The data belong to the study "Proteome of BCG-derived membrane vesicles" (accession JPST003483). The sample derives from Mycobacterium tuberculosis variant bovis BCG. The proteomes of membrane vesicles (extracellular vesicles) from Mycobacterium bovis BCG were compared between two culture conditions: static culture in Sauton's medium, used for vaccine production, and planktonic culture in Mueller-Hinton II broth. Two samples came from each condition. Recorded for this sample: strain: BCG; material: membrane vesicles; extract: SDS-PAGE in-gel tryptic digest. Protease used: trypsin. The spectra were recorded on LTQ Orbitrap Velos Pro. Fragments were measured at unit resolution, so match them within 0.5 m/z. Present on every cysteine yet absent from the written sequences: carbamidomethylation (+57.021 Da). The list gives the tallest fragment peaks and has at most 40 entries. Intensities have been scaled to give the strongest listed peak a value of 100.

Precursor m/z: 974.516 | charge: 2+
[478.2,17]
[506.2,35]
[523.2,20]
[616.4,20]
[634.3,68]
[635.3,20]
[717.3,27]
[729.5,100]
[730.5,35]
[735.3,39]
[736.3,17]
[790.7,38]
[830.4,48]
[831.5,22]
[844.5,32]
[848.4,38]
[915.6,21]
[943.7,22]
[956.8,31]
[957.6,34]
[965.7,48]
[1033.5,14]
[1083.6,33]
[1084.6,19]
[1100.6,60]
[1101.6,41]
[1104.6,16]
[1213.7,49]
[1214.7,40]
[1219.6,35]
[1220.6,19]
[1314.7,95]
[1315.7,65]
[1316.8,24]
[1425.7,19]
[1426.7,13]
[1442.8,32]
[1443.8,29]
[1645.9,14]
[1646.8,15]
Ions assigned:
478.2 a5
506.2 b5
616.4 y6
634.3 b6
635.3 b6 M+1
717.3 b7-H2O
729.5 y7
730.5 y7 M+1
735.3 b7
736.3 b7 M+1
790.7 y15²⁺
830.4 b8-H2O
844.5 y8
848.4 b8
915.6 y9
965.7 prec-H2O²⁺
1033.5 b10
1100.6 y11
1101.6 y11 M+1
1104.6 b11
1213.7 y12
1214.7 y12 M+1
1219.6 b12
1220.6 b12 M+1
1314.7 y13
1315.7 y13 M+1
1425.7 y14-NH3
1426.7 y14-NH3 M+1
1442.8 y14
1443.8 y14 M+1
1645.9 b16
1646.8 b16 M+1
Hits:
* ID[Dehydrated]GTHQTLQGADLTVIGAR, toss-up
* IDGT[Dehydrated]HQTLQGADLTVIGAR, toss-up
Protein match: Cell surface glycolipoprotein MPT83 (mpt83, P9WNF3); Species: Mycobacterium tuberculosis